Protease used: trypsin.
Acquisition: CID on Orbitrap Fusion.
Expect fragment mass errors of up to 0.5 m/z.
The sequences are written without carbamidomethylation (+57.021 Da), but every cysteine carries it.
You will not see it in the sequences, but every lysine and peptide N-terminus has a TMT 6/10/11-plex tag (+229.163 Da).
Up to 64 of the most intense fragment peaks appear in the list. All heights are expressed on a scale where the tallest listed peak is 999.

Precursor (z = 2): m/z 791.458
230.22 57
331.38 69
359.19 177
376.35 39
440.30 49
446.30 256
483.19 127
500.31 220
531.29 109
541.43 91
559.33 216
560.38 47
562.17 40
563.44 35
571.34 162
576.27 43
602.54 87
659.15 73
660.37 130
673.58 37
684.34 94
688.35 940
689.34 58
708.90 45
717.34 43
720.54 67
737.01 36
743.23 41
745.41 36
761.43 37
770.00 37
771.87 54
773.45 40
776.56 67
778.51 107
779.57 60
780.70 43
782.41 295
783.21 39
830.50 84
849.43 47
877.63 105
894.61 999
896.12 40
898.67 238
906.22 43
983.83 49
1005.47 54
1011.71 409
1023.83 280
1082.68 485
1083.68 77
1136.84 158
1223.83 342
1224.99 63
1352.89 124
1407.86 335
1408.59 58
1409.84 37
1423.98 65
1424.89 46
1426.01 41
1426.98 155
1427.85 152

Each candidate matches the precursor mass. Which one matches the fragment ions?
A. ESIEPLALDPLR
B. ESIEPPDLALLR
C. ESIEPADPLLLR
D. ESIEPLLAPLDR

ESIEPLLAPLDR, choice D.

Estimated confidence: 99%
Explained peaks:
331.38 → a1
359.19 → b1
446.30 → b2
483.19 → y4-NH3
500.31 → y4
531.29 → a3
541.43 → b3-H2O
559.33 → b3
560.38 → b3 13C
571.34 → y5
660.37 → a4
684.34 → y6
688.35 → b4
689.34 → b4 13C
782.41 → parent-H2O++
877.63 → y8-NH3
894.61 → y8
898.67 → b6
1011.71 → b7
1023.83 → y9
1082.68 → b8
1083.68 → b8 13C
1136.84 → y10
1223.83 → y11
1224.99 → y11 13C
1407.86 → b11